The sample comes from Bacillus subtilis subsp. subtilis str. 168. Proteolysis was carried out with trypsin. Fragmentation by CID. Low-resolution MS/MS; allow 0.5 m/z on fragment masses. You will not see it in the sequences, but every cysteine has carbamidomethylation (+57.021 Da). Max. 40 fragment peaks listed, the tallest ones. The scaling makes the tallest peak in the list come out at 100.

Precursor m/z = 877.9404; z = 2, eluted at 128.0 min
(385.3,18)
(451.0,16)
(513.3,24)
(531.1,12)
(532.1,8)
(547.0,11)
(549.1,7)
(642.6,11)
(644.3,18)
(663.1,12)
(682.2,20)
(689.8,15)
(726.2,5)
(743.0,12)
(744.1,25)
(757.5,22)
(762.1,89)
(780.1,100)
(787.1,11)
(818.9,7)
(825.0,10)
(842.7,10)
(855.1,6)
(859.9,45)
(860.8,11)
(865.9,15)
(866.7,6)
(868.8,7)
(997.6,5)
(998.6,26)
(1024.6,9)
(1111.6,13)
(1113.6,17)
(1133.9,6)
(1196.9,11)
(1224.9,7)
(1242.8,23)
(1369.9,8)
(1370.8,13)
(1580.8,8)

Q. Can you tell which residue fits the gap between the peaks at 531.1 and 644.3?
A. The separation is 113.2, consistent with leucine or isoleucine (L/I) at residue mass 113.1.

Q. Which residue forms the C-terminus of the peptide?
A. R, arginine.

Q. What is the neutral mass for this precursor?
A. (m/z − 1.00728) × 2 = 1753.866 Da.

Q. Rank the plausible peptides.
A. [-17.0265]-QSCTALIDQLEQPIR 0.99

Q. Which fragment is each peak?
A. 385.3 y3+, 513.3 b5-H2O+ or y4+, 531.1 b5+, 642.6 y5+, 644.3 b6+, 757.5 b7+, 998.6 y8+, 1111.6 y9+, 1113.6 b10+, 1224.9 y10+, 1242.8 b11+, 1370.8 b12+, 1580.8 b14+

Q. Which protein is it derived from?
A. Succinate dehydrogenase iron-sulfur subunit (sdhB, P08066), residues 82 to 96.

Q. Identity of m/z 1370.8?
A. m/z 1370.8 is identified as b12+, representing the first 12 residues (QSCTALIDQLEQ), charge 1+.

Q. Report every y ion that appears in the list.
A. y3, y5, y8, y9 and y10.

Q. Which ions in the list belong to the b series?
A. b5, b6, b7, b10, b11, b12 and b14.